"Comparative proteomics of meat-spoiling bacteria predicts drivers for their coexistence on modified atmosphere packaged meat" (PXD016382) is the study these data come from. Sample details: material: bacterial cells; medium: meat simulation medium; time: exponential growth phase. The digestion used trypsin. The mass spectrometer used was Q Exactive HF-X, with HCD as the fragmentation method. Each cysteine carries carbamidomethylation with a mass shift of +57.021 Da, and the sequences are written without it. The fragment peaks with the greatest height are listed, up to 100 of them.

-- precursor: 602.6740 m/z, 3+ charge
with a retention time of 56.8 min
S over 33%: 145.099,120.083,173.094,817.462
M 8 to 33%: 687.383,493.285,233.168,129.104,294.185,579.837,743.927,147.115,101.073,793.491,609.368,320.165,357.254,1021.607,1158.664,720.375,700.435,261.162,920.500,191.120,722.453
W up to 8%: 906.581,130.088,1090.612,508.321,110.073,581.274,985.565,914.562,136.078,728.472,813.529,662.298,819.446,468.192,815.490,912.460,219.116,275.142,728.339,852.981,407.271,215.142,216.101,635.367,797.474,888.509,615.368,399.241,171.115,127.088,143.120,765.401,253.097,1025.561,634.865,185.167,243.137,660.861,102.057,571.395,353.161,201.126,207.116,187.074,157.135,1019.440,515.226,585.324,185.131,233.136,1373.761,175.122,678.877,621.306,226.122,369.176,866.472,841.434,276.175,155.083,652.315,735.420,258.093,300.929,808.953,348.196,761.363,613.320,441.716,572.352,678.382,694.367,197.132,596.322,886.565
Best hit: TAFISQHDIAITTLFK
ID confidence: almost certain
Competing matches: nothing close
Molecular formula: C84H132N20O24
Share of listed intensity explained: 71%
Bond coverage: 14 of 15
Protein: ATP-binding cassette domain-containing protein (RAK27_02555, A0AAW9JV58)
Protein's organism: Carnobacterium maltaromaticum
Peaks accounted for: 101.073 is imm Q; 110.073 is imm H; 120.083 is imm F; 129.104 is y(1)-H2O; 130.088 is y(1)-NH3; 145.099 is a(2); 147.115 is y(1); 155.083 is b(2)-H2O; 157.135 is int. IA-CO; 173.094 is b(2); 185.131 is int. IA; 191.120 is int. AF-CO; 197.132 is int. IT-H2O; 201.126 is int. IS; 215.142 is int. IT; 216.101 is int. SQ; 219.116 is int. AF; 233.168 is int. FI-CO; 253.097 is int. HD; 261.162 is int. FI; 276.175 is y(2)-H2O; 294.185 is y(2); 320.165 is b(3); 348.196 is int. FIS; 353.161 is int. SQH; 407.271 is y(3); 441.716 is b(8)-H2O²⁺; 468.192 is int. SQHD; 508.321 is y(4); 579.837 is y(10)²⁺; 609.368 is y(5); 634.865 is y(11)-H2O²⁺; 635.367 is y(11)-H2O²⁺ iso1; 678.382 is y(12)-H2O²⁺; 678.877 is y(12)-NH3²⁺; 687.383 is y(12)²⁺; 722.453 is y(6); 735.420 is y(13)-NH3²⁺; 743.927 is y(13)²⁺; 793.491 is y(7); 808.953 is y(14)-NH3²⁺; 817.462 is y(14)²⁺; 852.981 is y(15)²⁺; 906.581 is y(8); 1021.607 is y(9); 1158.664 is y(10); 1373.761 is y(12)